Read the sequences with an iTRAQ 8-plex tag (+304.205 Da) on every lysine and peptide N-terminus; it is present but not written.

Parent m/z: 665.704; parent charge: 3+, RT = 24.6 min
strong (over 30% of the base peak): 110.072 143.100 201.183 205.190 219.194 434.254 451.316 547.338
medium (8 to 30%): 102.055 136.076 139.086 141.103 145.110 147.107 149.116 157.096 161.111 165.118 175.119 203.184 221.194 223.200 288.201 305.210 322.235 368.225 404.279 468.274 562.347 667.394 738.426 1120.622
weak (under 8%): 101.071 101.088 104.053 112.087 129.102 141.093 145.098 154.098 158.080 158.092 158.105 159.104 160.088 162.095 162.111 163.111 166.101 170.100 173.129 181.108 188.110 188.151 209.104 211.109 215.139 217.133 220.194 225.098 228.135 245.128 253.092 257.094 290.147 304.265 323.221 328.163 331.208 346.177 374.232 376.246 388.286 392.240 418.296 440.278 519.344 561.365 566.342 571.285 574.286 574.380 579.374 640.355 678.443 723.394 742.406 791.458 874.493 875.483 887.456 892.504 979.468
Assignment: ELPFTLDHATDK
Estimated confidence: 99%
PTMs: only the fixed ones
Chemical formula: C76[13C]14H143N21[15N]2O27
Theoretical neutral mass: 1994.0934 Da
Share of listed intensity explained: 31%
Protein match: Protein S100 (A0A3Q1H3K0)
Residues: 44-55
Taxon: Acanthochromis polyacanthus
Order not fixed by the main ion series: P3-F4, L6-D7
Marked peaks: 102.055 = E immonium | 110.072 = H immonium | 305.210 = intact tag | 328.163 = internal-PFT-H2O | 346.177 = internal-PFT | 434.254 = b1 | 451.316 = y1 | 519.344 = a2 | 547.338 = b2 | 566.342 = y2 | 574.286 = internal-PFTLD | 667.394 = y3 | 738.426 = y4 | 791.458 = b4 | 874.493 = b5-H2O | 875.483 = y5 | 892.504 = b5 | 1120.622 = b7

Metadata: Species of origin: Acanthochromis polyacanthus. Sample conditions: material: whole brain; time: juvenile, 5 weeks old; extract: protein, tryptic peptides, SCX fractionated; mixed channels: control and elevated CO2 (short-term, long-term, inter-generational) for sensitive and tolerant parental phenotypes. Digestion enzyme: trypsin. Spectrometer: Q Exactive HF.